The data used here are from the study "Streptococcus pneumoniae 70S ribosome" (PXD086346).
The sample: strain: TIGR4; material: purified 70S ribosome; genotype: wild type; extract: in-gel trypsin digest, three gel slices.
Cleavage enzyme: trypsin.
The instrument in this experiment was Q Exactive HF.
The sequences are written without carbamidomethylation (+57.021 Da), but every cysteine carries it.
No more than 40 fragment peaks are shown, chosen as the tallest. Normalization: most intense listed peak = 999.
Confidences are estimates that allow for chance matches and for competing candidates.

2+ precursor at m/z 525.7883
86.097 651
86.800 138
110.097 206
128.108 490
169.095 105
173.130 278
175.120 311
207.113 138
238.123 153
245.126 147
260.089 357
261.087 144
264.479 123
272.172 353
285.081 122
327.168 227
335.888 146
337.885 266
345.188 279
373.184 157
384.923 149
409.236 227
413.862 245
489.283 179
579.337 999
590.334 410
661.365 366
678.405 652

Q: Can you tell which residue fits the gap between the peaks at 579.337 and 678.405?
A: Gap: 99.068 | Match: valine (V) | Residue mass: 99.068

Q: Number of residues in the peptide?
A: 10 residues long.

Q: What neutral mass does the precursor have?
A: Subtract 1.00728 from the m/z and multiply the result by 2: 1049.562 Da.

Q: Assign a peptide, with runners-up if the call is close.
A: {"GDSIVGLHPR": "secure, 99%"}

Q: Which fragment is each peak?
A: 175.120 -> y1 | 272.172 -> y2 | 409.236 -> y3 | 579.337 -> y5 | 678.405 -> y6 | 260.089 -> b3 | 86.097 -> L/I immonium